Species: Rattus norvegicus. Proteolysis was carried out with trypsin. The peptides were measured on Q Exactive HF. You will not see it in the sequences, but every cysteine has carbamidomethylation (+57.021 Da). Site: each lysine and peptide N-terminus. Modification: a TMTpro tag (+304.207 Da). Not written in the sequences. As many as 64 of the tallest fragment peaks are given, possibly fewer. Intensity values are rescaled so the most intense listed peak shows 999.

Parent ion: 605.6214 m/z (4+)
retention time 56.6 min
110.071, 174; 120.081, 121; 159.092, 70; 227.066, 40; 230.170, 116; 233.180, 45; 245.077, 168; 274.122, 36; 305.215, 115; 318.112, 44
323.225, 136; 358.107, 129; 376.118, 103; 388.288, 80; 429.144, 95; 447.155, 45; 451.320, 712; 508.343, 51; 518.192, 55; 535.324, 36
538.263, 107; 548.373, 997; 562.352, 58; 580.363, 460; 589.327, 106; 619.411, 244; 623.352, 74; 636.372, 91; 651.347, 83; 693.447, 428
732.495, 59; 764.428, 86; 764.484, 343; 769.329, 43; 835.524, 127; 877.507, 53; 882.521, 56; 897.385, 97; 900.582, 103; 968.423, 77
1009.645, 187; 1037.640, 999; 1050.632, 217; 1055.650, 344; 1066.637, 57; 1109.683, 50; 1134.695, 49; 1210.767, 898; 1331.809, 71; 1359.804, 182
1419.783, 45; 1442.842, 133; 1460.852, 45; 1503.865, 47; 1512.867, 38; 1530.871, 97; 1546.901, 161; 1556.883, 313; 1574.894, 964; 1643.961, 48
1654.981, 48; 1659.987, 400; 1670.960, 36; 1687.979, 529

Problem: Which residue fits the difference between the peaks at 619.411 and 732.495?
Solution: Between the peaks lies a gap of 113.084, matching leucine or isoleucine (L/I), for which the residue mass is 113.084.

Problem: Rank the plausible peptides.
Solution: {"YKHPPQTNLLAPK": "99%"}

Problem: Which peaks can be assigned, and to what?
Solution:
  1037.64 b3
  548.37 y2
  1574.89 b8
  451.32 y1
  1687.98 b9
  1659.99 a9
  1556.88 b8-H2O
  619.41 y3
  1009.65 a3
  1359.80 b6
  110.07 H immonium
  1546.90 a8
  1442.84 b7-H2O
  305.22 whole tag
  538.26 PPQTN internal
  900.58 b2
  651.35 PPQTNL internal
  1331.81 a6
  732.50 y4
  1134.70 b4
  1460.85 b7
  1670.96 b9-NH3

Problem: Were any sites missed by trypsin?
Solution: 1 left uncut: after K2.

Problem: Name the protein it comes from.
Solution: Protein-tyrosine kinase 2-beta (Ptk2b, P70600), residues 722 to 734.

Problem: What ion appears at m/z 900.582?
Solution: The m/z 900.582 peak is b2, meaning the first 2 residues (YK), charge 1+.

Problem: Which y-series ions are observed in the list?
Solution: y1, y2, y3 and y4.